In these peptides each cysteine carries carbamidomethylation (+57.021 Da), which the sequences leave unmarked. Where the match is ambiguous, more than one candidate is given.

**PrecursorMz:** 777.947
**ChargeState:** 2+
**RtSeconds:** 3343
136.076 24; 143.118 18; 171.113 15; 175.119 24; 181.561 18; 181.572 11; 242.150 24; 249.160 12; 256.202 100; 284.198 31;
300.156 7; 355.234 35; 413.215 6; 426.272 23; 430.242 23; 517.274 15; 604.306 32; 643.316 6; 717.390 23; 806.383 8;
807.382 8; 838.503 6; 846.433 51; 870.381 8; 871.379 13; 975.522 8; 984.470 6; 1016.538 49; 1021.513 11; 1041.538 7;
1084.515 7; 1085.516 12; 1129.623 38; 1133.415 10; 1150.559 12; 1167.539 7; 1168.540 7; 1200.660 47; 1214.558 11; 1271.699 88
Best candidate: K[+42.0106]IAALK[+42.0106]EISSPGTR [90%]
Modified residues: acetylation on K1 and acetylation on K6 | Intensity explained: 72% | Bonds covered: 10 of 13 | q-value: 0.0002 | Source protein: Mitochondrial import protein 1 (MIM1, Q08176) | Protein positions: 92-105 | Organism: Saccharomyces cerevisiae | Residues whose order the peaks leave open: K1-I2, P11-T13
Marked peaks:
| m/z | ion |
|---|---|
| 143.118 | a1 |
| 175.119 | y1 |
| 256.202 | a2 |
| 284.198 | b2 |
| 300.156 | int(K[+42.0106]E) |
| 355.234 | b3 |
| 413.215 | y4-NH3 |
| 426.272 | b4 |
| 430.242 | y4 |
| 517.274 | y5 |
| 604.306 | y6 |
| 717.390 | y7 |
| 838.503 | b7 |
| 846.433 | y8 |
| 1016.538 | y9 |
| 1129.623 | y10 |
| 1200.660 | y11 |
| 1271.699 | y12 |

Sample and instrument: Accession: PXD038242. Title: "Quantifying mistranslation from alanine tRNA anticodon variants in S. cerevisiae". The sample was taken from Saccharomyces cerevisiae. The study measures how much alanine is wrongly incorporated into yeast proteins when cells express one of 57 alanine tRNAs with altered anticodons. Each strain carries a single-copy plasmid with one tRNA variant under doxycycline induction, and the proteome is analysed by LC-MS/MS to detect substitutions of the codon-specified amino acid by alanine. Sample conditions: material: cells; medium: medium lacking leucine and uracil. Protease for the digest: trypsin. Fragment spectra were generated by HCD and measured on Orbitrap Eclipse.